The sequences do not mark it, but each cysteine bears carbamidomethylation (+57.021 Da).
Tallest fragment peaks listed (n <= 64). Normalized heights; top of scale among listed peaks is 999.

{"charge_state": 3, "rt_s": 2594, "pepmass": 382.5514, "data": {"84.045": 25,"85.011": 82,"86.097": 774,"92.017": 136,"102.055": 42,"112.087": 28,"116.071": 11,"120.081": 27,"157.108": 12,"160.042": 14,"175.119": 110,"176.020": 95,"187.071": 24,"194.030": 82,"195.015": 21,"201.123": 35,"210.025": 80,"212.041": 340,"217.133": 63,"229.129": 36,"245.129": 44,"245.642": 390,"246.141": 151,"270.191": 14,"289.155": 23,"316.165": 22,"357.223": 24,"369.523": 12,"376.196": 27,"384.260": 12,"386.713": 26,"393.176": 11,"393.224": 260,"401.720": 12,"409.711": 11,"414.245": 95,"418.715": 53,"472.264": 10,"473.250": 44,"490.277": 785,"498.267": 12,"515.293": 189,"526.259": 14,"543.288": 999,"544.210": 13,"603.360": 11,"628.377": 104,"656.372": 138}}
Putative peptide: RISGELPFAR (confident, 99%)
PTMs: none; Elemental formula: C51H84N16O14; Calculated mass: 1144.6353 Da; Explained intensity: 78%; Backbone bonds with an ion: 7 of 9; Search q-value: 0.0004; From protein: Photosystem I-associated linker protein CpcL (cpcL, P74625); Residues: 169-178; Species: Synechocystis sp.; Neutral mass: 1144.632 Da; Residues the ladder does not order: R1-I2, F8-A9
Labelled peaks:
  84.045 immonium E-H2O
  86.097 immonium L/I
  102.055 immonium E
  112.087 immonium R-NH3
  120.081 immonium F
  157.108 y1-H2O+
  175.119 y1+
  187.071 int(GE)
  201.123 int(IS)
  217.133 int(PF-CO)
  229.129 y2-NH3+
  245.129 int(PF)
  245.642 y4++
  270.191 b2+
  316.165 int(PFA)
  357.223 b3+
  376.196 y3-NH3+
  393.224 y3+
  414.245 b4+
  472.264 y4-H2O+
  473.250 y4-NH3+
  490.277 y4+
  515.293 a5+
  526.259 b5-NH3+
  543.288 b5+
  603.360 y5+
  628.377 a6+
  656.372 b6+

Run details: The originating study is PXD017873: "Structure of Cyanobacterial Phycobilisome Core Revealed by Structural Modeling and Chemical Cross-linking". Sample species: Synechocystis sp. PCC 6803 substr. GT-S. The sample: treatment: BS3 chemical cross-linking. The enzyme used for digestion was trypsin. Source instrument: Q Exactive HF.